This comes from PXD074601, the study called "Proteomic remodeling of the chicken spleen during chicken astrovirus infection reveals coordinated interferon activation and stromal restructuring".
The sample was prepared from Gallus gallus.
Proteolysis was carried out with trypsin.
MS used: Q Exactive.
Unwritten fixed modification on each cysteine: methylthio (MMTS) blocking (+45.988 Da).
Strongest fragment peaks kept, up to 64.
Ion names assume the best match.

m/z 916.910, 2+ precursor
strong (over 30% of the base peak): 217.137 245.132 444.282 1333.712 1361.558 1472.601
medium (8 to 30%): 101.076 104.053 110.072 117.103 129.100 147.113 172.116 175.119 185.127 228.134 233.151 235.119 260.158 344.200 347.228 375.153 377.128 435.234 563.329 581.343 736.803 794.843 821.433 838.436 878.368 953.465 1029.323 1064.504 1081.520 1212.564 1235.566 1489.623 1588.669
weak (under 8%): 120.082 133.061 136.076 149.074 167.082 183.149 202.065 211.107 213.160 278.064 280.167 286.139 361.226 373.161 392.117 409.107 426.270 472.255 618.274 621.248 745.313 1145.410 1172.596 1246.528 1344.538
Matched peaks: 147.11 y1 +K; 347.23 y3 +SI; 444.28 y4 +P; 581.34 y5 +H; 838.44 y7 +QE; 953.47 y8 +D; 1081.52 y9 +Q; 1212.56 y10 +M; 1361.56 y11 +C; 1489.62 y12 +Q; 745.31 y12++; 1588.67 y13 +V; 794.84 y13++; 245.13 b2 +ML; 344.20 b3 +V; 472.26 b4 +Q; 621.25 b5 +C; 426.27 y4-H2O; 563.33 y5-H2O; 1064.50 y9-NH3; 1344.54 y11-NH3; 1472.60 y12-NH3; 736.80 y12-NH3++; 217.14 a2; 213.16 int(LV); 228.13 int(VQ); 235.12 int(HP); 278.06 int(QC); 377.13 int(VQC); 435.23 int(HPSI); 104.05 M immonium; 110.07 H immonium
Best hit: MLVQCMQDQEHPSIK 0.99
Chemical formula: C75H125N21O24S4
Monoisotopic mass: 1831.8089 Da
Explained intensity: 70%
Bond coverage: 11 of 14
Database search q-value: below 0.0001
Order not fixed by the main ion series: M1-L2, Q9-E10, S13-I14